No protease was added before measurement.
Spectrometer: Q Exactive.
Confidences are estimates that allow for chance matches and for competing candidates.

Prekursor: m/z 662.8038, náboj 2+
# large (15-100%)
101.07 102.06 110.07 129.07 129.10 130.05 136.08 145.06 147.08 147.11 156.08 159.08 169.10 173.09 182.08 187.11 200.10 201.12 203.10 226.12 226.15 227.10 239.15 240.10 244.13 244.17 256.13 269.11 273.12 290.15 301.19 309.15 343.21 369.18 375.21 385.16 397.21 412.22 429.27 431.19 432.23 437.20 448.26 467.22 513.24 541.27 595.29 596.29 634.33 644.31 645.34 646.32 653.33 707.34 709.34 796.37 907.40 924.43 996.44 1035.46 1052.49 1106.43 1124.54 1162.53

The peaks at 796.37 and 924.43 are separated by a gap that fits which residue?
Observed difference: 128.06. Matching residue: glutamine (Q). Residue mass: 128.06.

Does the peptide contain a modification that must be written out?
None.

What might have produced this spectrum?
SGQQQSNYGPMK (prob. 99%)

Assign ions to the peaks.
mz,ion
129.10,y(1)-18
136.08,Imm-Y
145.06,b(2)
147.11,y(1)
273.12,b(3)
375.21,y(3)
432.23,y(4)
595.29,y(5)
709.34,y(6)
796.37,y(7)
907.40,y(8)-17
924.43,y(8)
1035.46,y(9)-17
1052.49,y(9)
1162.53,y(10)-18

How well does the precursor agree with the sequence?
The calculated m/z equals 662.8012; accordingly, the error equals +4.0 ppm.